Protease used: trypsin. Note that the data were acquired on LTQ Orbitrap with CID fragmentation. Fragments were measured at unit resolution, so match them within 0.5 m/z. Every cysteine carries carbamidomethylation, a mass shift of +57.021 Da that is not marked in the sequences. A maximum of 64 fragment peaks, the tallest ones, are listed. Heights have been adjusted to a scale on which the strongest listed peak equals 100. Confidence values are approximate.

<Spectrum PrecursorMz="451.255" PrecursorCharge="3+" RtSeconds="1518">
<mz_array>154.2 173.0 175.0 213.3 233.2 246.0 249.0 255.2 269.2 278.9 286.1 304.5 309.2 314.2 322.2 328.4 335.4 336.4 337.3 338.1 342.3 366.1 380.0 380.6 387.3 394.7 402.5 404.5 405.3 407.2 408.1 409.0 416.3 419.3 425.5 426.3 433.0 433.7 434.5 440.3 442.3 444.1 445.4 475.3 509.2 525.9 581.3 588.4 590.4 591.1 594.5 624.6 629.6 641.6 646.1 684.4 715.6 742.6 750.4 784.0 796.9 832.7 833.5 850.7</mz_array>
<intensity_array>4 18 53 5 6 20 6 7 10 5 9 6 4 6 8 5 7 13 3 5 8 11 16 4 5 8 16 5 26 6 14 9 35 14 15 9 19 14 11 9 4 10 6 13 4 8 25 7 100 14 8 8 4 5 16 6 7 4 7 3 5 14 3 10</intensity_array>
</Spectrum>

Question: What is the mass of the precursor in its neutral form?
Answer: The expression (m/z − 1.00728) × 3 evaluates to 1350.743 Da.

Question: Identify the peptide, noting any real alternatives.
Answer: ATETVVTLKFDK - confident

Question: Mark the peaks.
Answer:
ion	m/z
b2	173.0
y4++	269.2
b8++	408.1
y8++	475.3
y9++	525.9
y10-H2O++	581.3
y10++	590.4

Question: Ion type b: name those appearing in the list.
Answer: b2 and b8.

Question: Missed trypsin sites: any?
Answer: The sequence shows 1: after K9.